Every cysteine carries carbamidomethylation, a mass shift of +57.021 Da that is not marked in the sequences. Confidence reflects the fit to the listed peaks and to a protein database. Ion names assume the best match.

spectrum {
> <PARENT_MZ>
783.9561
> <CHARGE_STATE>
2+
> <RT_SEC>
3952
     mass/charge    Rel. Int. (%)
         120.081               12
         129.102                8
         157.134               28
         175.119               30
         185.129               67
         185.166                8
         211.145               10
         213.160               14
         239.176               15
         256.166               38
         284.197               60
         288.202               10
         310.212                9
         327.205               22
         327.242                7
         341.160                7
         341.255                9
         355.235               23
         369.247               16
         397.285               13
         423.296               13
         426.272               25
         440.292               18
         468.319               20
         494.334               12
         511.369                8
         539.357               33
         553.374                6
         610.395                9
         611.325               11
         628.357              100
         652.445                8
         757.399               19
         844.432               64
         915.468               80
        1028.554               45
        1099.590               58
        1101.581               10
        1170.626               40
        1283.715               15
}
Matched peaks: 175.119 y(1), 288.202 y(2), 628.357 y(5), 757.399 y(6), 844.432 y(7), 915.468 y(8), 1028.554 y(9), 1099.590 y(10), 1170.626 y(11), 1283.715 y(12), 185.129 b(2), 284.197 b(3), 397.285 b(4), 468.319 b(5), 539.357 b(6), 652.445 b(7), 611.325 y(5)-NH3, 157.134 a(2), 185.166 int(LV-CO), 213.160 int(LV), 256.166 int(LAA), 327.205 int(AALA), 341.160 int(PGW), 355.235 int(VLAA), 369.247 int(LAAL)
ID: ALVLAALASEPGWLR (99%)
Explained intensity: 83%; Cleavages seen: 11 of 14; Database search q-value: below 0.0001; Protein match: 3-phosphoshikimate 1-carboxyvinyltransferase (aroA, A0ABY6IEF2); Residues: 36-50; Taxon: Streptomyces peucetius; Measured neutral mass: 1565.898 Da

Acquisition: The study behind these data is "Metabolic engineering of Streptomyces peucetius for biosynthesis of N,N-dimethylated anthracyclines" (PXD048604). Species of origin: Streptomyces peucetius subsp. caesius. Protein cleavage by trypsin. Fragment spectra were generated by HCD and measured on Q Exactive HF.